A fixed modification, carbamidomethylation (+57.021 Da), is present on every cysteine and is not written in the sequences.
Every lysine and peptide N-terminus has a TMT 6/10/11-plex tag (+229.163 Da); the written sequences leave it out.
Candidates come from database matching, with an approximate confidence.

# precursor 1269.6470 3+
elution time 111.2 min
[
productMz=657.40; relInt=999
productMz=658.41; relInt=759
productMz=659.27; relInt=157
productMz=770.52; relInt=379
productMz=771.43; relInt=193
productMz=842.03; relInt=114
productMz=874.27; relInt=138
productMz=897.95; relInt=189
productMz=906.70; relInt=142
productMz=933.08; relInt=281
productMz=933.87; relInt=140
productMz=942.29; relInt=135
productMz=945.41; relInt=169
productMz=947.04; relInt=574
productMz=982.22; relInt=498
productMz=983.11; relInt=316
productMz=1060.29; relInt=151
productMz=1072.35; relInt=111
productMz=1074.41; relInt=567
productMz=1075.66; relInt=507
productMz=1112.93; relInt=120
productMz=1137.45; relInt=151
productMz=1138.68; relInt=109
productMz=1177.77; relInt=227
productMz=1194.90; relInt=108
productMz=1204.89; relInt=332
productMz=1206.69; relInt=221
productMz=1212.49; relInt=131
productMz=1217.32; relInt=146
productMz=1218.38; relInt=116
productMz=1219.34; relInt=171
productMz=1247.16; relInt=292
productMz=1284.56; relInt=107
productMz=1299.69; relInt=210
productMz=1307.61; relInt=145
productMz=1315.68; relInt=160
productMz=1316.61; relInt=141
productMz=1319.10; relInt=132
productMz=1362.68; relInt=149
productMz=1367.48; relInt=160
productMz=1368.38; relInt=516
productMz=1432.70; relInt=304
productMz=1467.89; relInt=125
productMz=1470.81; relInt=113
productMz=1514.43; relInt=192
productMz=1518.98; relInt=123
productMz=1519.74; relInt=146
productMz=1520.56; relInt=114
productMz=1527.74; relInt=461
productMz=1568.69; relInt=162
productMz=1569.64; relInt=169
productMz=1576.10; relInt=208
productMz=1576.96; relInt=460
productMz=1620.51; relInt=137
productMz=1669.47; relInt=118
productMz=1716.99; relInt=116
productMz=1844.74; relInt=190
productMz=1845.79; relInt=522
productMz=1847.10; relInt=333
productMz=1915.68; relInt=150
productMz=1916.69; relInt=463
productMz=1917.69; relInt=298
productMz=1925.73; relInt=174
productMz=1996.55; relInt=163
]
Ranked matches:
- SEAEDLAEPLSSTEGVAPLS(+79.97)QAPS(+79.97)PLAIPAIK [medium, 70%]
- SEAEDLAEPLSS(+79.97)TEGVAPLSQAPS(+79.97)PLAIPAIK [very low, 10%]
- SEAEDLAEPLS(+79.97)STEGVAPLSQAPS(+79.97)PLAIPAIK [very low, 10%]
The fragments leave the site open.
Labelled peaks (best match): y4 (657.40), y5 (770.52), y5 13C (771.43), b6 (874.27), y14(2+) or y15-98(2+) (897.95), y16-98(2+) (933.08), b7 (945.41), y16(2+) (982.22), y18(2+) (1060.29), b8 (1074.41), y19-98(2+) (1075.66), b10 (1284.56), y10 (1315.68), y10 13C (1316.61), y23(2+) (1319.10), y24(2+) (1367.48), b28(2+) (1576.10), b16 (1844.74), b17 (1915.68)

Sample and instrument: Species sampled: Homo sapiens. Sample details: strain: HEK293T; material: cells; extract: phosphopeptide enrichment (Fe-NTA); fraction: 5. Digestion protease: trypsin. For these measurements the instrument was Orbitrap Fusion Lumos and fragmentation was done by CID. The fragment scans are low resolution (about ±0.5 m/z).